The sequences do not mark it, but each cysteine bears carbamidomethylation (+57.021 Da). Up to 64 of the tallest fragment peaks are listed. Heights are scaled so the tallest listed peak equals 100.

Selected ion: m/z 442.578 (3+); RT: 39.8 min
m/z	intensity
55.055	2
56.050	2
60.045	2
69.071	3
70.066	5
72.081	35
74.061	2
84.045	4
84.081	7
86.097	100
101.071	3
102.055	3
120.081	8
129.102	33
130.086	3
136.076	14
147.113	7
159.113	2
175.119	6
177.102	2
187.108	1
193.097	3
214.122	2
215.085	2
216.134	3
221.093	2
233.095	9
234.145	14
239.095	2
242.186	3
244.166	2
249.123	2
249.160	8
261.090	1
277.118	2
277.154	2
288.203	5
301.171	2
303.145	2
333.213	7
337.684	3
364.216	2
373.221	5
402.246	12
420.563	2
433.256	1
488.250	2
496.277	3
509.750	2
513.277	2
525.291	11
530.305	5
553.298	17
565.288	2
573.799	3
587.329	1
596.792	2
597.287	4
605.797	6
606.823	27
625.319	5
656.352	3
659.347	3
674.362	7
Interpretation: LYRPGSVGYVSK, probability 99%
Molecular formula: C61H96N16O17
Cleavages seen: 11 of 11
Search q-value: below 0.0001
Source protein: ATP-citrate synthase (CNAG_04640, J9W0K1)
Protein positions: 693-704
Protein's organism: Cryptococcus neoformans
Order taken from the database: none
Peak annotations: imm(S) = 60.045; imm(P) = 70.066; imm(V) = 72.081; y1++ = 74.061; imm(K-NH3) = 84.081; imm(L/I) = 86.097; y1-H2O = 129.102; y1-NH3 = 130.086; imm(Y) = 136.076; y1 = 147.113; SV-CO internal = 159.113; SV internal = 187.108; GY-CO internal = 193.097; y2-H2O = 216.134; GY internal = 221.093; y2 = 234.145; a2 = 249.160; b2 = 277.154; y3 = 333.213; b6++ = 337.684; b3 = 433.256; y4 = 496.277; b4-NH3 = 513.277; y10++ = 525.291; b4 = 530.305; y5 = 553.298; b5 = 587.329; y11++ = 606.823; b6-H2O = 656.352; b6 = 674.362

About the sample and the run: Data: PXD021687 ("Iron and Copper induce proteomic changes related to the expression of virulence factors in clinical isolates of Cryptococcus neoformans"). In terms of species, the sample is from Cryptococcus neoformans VNI. Sample details: strain: clinical isolate 2807 (VNI); material: cytoplasmic protein extract of yeast cells; medium: minimal medium. Protease for the digest: trypsin. These spectra were measured on Q Exactive HF.